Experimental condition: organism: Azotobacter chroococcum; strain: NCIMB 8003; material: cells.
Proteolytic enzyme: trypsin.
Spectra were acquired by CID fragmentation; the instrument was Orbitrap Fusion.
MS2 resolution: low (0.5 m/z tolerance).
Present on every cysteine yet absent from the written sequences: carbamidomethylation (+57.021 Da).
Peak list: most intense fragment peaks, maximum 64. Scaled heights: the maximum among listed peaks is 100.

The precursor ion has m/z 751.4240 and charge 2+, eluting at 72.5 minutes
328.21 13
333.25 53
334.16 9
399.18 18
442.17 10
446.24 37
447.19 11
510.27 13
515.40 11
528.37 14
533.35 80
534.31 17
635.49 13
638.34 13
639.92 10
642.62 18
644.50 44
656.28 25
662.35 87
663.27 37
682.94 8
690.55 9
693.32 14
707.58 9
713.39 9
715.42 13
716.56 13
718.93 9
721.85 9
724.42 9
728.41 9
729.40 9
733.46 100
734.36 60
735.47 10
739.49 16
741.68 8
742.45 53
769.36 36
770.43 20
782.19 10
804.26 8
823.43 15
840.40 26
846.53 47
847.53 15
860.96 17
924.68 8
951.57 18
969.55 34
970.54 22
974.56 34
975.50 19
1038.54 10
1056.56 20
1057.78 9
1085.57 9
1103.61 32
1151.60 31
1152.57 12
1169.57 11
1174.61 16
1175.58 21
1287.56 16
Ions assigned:
| m/z | ion |
|---|---|
| 333.25 | y3 +GTR |
| 446.24 | y4 +L |
| 533.35 | y5 +S |
| 662.35 | y6 +E |
| 733.46 | y7 +A |
| 846.53 | y8 +L |
| 974.56 | y9 +Q |
| 1103.61 | y10 +E |
| 1174.61 | y11 +A |
| 1287.56 | y12 +L |
| 644.50 | y12^2 |
| 328.21 | b3 +TLL |
| 399.18 | b4 +A |
| 528.37 | b5 +E |
| 656.28 | b6 +Q |
| 769.36 | b7 +L |
| 840.40 | b8 +A |
| 969.55 | b9 +E |
| 1056.56 | b10 +S |
| 1169.57 | b11 +L |
| 515.40 | y5-H2O |
| 715.42 | y7-H2O |
| 1085.57 | y10-H2O |
| 510.27 | b5-H2O |
| 638.34 | b6-H2O |
| 823.43 | b8-NH3 |
| 951.57 | b9-H2O |
| 1038.54 | b10-H2O |
| 1151.60 | b11-H2O |
| 742.45 | prec-H2O^2 |
| 447.19 | y4 iso1 |
| 534.31 | y5 iso1 |
| 663.27 | y6 iso1 |
| 734.36 | y7 iso1 |
| 770.43 | b7 iso1 |
| 847.53 | y8 iso1 |
| 970.54 | b9 iso1 |
| 975.50 | y9 iso1 |
| 1152.57 | b11-H2O iso1 |
Candidates:
1. TLLAEQLAESLGTR	confident
Molecular formula: C64H112N18O23
Precursor error: +12.4 ppm
Backbone bonds with an ion: 10 of 13
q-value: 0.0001
Residues the ladder does not order: T1-L2, G12-R14